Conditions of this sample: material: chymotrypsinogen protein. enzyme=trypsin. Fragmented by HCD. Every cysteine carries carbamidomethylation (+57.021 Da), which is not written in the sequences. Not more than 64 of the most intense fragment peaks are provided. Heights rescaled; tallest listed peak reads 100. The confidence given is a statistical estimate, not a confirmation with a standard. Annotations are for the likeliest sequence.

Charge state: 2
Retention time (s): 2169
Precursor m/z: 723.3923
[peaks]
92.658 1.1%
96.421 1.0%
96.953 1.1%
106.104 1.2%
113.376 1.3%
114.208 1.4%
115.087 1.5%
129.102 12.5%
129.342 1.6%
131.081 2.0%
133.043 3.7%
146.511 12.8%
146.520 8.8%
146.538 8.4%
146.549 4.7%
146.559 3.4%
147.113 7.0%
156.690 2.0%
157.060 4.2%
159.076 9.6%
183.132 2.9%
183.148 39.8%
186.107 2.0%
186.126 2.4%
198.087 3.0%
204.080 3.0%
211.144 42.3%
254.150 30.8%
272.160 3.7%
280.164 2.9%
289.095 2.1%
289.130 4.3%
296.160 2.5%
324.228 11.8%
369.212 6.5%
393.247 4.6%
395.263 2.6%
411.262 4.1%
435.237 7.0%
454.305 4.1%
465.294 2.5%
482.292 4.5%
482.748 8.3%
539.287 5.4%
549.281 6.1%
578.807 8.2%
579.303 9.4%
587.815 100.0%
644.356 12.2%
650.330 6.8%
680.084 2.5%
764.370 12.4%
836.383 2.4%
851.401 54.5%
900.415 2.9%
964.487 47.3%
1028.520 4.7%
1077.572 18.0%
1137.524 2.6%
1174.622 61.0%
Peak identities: 587.815 (y10^2), 1174.622 (y10), 851.401 (y7), 964.487 (y8), 211.144 (internal-LP), 183.148 (internal-LP-CO), 254.150 (b3-H2O), 1077.572 (y9), 129.102 (y1-H2O), 764.370 (y6), 644.356 (y11^2), 324.228 (internal-LPL), 159.076 (b2), 579.303 (y10-NH3^2), 482.748 (y8^2), 578.807 (y10-H2O^2), 147.113 (y1), 435.237 (y3), 650.330 (y5), 369.212 (b4), 549.281 (y4), 539.287 (y9^2), 482.292 (b5), 289.130 (internal-CK), 454.305 (a5), 411.262 (internal-SLPL), 133.043 (imm. C(cam)), 272.160 (b3), 131.081 (a2)
Best candidate: ASLPLLSNTNCKK (0.99)
Modifications: only the fixed ones | Elemental formula: C61H108N18O20S | Monoisotopic mass: 1444.7708 Da | Precursor error: -0.5 ppm | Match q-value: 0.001 | Precursor neutral mass: 1444.770 Da | Termini: one end was not made by the enzyme | Order not fixed by the main ion series: A1-S2, C11-K12